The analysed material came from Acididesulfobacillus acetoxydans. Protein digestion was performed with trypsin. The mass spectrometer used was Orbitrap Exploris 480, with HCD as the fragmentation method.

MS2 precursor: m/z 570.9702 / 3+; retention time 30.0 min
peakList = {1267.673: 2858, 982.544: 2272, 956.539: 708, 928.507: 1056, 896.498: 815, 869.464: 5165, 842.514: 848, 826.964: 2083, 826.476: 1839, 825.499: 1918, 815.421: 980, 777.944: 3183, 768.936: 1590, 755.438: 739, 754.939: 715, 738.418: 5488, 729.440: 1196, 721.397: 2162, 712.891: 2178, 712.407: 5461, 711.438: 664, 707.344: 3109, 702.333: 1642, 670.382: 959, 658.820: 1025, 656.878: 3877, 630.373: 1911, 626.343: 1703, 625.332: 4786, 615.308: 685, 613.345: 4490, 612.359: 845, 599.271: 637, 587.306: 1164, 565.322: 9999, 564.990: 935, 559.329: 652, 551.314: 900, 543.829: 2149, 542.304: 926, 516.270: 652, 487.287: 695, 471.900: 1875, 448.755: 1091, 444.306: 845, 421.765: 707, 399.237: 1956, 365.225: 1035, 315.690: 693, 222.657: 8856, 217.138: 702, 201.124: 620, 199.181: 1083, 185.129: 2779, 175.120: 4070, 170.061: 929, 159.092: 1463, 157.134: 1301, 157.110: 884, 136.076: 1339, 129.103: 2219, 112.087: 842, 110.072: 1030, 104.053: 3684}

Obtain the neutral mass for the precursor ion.
With 1.00728 as the proton mass, (m/z − 1.00728) × 3 = 1709.889 Da.

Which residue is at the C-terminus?
Arginine, written R.

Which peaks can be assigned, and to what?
{"y1": 175.120, "y4": 516.270, "y5": 587.306, "y6": 702.333, "y7": 815.421, "y8": 928.507, "y11 2+": 615.308, "y12 2+": 658.820, "y13 2+": 707.344, "y13 3+": 471.900, "b2": 185.129, "y1-H2O": 157.110, "a2": 157.134, "imm(H)": 110.072, "imm(R-NH3)": 112.087}

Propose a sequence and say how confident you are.
IAIPSN(deam)GELLDAHFGR [0.95]